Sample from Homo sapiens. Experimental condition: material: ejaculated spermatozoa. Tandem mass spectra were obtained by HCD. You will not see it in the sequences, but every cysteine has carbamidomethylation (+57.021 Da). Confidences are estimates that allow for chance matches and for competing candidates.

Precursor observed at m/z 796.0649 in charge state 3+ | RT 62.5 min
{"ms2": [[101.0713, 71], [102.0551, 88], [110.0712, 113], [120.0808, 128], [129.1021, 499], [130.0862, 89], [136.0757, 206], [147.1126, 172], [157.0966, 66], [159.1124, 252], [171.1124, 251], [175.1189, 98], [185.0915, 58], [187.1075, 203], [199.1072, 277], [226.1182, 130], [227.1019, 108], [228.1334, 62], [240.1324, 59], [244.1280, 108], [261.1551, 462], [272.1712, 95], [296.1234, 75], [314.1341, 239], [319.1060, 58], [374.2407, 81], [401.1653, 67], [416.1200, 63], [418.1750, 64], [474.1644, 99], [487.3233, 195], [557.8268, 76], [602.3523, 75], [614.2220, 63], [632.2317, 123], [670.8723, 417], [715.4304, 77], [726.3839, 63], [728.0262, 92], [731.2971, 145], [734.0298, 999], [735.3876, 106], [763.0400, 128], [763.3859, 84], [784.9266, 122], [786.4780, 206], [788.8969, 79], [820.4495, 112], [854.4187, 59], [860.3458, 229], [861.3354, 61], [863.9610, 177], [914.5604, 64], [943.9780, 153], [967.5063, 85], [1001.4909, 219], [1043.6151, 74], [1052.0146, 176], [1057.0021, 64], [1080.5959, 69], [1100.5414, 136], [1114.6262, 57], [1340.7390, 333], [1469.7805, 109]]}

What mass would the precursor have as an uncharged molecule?
Using (m/z − 1.00728) × 3, the mass is 2385.173 Da.

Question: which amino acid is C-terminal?
Lysine, written K.

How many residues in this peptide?
Its length is 22 residues.

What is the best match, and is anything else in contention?
  VSPTDCSAVEPEAEKALDLINK (0.99)

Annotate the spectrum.
* 102.06 = imm E
* 129.10 = y1-H2O
* 130.09 = y1-NH3
* 147.11 = y1
* 157.10 = internal SP-CO
* 159.11 = a2
* 171.11 = internal AV
* 185.09 = internal SP
* 187.11 = b2
* 199.11 = internal PT
* 227.10 = internal EP
* 228.13 = internal IN
* 244.13 = y2-NH3
* 261.16 = y2
* 296.12 = internal PTD-H2O
* 314.13 = internal PTD
* 319.11 = internal CSA
* 374.24 = y3
* 401.17 = internal SPTD
* 418.18 = internal CSAV
* 474.16 = internal PTDC
* 487.32 = y4
* 557.83 = y10 2+
* 602.35 = y5
* 632.23 = internal PTDCSA
* 670.87 = y12 2+
* 715.43 = y6
* 726.38 = y13-H2O 2+
* 734.03 = y20 3+
* 735.39 = y13 2+
* 763.04 = y21 3+
* 784.93 = y14 2+
* 786.48 = y7
* 820.45 = y15 2+
* 863.96 = y16 2+
* 914.56 = y8
* 943.98 = y17 2+
* 1001.49 = y18 2+
* 1043.62 = y9
* 1052.01 = y19 2+
* 1100.54 = y20 2+
* 1340.74 = y12
* 1469.78 = y13